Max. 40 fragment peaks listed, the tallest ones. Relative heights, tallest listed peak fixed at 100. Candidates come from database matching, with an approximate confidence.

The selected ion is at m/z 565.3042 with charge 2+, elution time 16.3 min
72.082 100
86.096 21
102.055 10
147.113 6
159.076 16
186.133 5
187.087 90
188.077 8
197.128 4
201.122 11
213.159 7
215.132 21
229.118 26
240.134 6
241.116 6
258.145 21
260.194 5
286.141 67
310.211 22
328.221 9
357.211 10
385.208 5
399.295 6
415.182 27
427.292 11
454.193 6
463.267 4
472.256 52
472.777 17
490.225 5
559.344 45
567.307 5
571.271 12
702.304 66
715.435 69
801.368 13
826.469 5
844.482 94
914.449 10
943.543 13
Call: DAVEGVPTTLK (prob. 0.99)
Modifications: none; Molecular formula: C49H84N12O18; Calculated monoisotopic mass: 1128.6027 Da; Cleavages seen: 6 of 10; From protein: Large ribosomal subunit protein bL12 (rplL, G4STM6); Residues: 87-97; Taxon: Methylotuvimicrobium alcaliphilum; Precursor neutral mass: 1128.594 Da; Stretches of unproven order: D1-A2, G5-V6, P7-T9
Assigned peaks:
72.082 immonium V
844.482 y8
715.435 y7
286.141 b3
559.344 y5
415.182 b4
229.118 int. VE
258.145 a3
86.096 immonium L/I
159.076 a2
943.543 y9
571.271 b6
201.122 int. VE-CO
102.055 immonium E
147.113 y1
454.193 b5-H2O
260.194 y2
385.208 int. VEGV
826.469 y8-H2O
197.128 int. VP
463.267 y9-H2O++

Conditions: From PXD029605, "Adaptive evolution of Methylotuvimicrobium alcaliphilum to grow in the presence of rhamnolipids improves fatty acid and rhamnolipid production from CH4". Source organism: Methylotuvimicrobium alcaliphilum 20Z. Proteins were subjected to digestion with trypsin. Source instrument: 6550 iFunnel Q-TOF LC/MS.